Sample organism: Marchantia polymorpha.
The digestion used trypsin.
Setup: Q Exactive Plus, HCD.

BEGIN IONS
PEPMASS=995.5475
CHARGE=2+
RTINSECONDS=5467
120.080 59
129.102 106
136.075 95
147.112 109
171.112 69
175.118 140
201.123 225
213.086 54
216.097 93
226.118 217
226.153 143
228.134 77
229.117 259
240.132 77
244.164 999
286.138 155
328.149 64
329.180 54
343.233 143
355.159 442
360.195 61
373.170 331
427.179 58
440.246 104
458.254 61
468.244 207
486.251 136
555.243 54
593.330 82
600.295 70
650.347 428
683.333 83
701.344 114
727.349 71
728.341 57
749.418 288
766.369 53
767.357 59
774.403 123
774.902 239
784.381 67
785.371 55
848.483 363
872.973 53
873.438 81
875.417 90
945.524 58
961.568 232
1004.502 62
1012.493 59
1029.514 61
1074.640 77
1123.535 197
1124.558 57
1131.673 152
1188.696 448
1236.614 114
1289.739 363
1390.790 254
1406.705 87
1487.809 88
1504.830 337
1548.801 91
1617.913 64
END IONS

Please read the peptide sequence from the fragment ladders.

The 2+ precursor ion, m/z 995.5475, has neutral mass 1989.080 Da.

y-ion ladder, read starting at the C-terminus, from H2O plus a proton (19.018):
y1 147.112: +128.094 = K
y2 244.164: +97.052 = P
y3 343.233: +99.069 = V
y5 593.330: +250.097 = a gap that may be S + Y (this step gives no order)
y6 650.347: +57.017 = G
y7 749.418: +99.071 = V
y8 848.483: +99.065 = V
y9 961.568: +113.085 = L/I
y11 1131.673: +170.105 = a gap that may be A + V, or G + L/I (this step gives no order)
y12 1188.696: +57.023 = G
y13 1289.739: +101.043 = T
y14 1390.790: +101.051 = T
y15 1504.830: +114.040 = N
y16 1617.913: +113.083 = L/I
Gap from the last y ion to MH+: 372.17 = maybe W + W

b-ion ladder, read starting at the N-terminus, from a single proton (1.007):
b2 229.117: +228.110 = a gap that may be D + L/I, or E + V, or M + P (this step gives no order)
b3 286.138: +57.021 = G
b4 373.170: +87.032 = S
b5 486.251: +113.081 = L/I
b6 600.295: +114.044 = N
b7 701.344: +101.049 = T
b(n) 1029.514: +328.170 = an unassigned stretch

So far the sequence reads (228.110 Da)GSLNTTG(170.105 Da)LVVG(250.097 Da)VPK, with masses in place of the unread parts. Leu and Ile weigh the same, so both are written L.

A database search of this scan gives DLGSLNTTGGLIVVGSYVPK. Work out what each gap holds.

228.110: DL, 228.111 by calculation
170.105: GL, 170.106 by calculation
250.097: SY, 250.095 by calculation
The whole peptide comes to 1989.078 Da, against 1989.080 measured.

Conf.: confident
Assignments: 244.164 is y2 | 1188.696 is y12 | 355.159 is b4-H2O | 650.347 is y6 | 848.483 is y8 | 1289.739 is y13 | 1504.830 is y15 | 373.170 is b4 | 749.418 is y7 | 229.117 is b2 | 1390.790 is y14 | 961.568 is y9 | 201.123 is a2 | 468.244 is b5-H2O | 286.138 is b3 | 1131.673 is y11 | 226.153 is y2-H2O | 343.233 is y3 | 486.251 is b5 | 701.344 is b7 | 147.112 is y1 | 129.102 is y1-H2O | 136.075 is imm Y | 216.097 is internal NT | 1487.809 is y15-NH3 | 683.333 is b7-H2O | 593.330 is y5 | 228.134 is internal LN | 600.295 is b6 | 171.112 is internal LG | 784.381 is b8-H2O | 1617.913 is y16 | 1029.514 is b11 | 1012.493 is b11-NH3 | 785.371 is b8-NH3 | 329.180 is internal LNT | 872.973 is y18-NH3++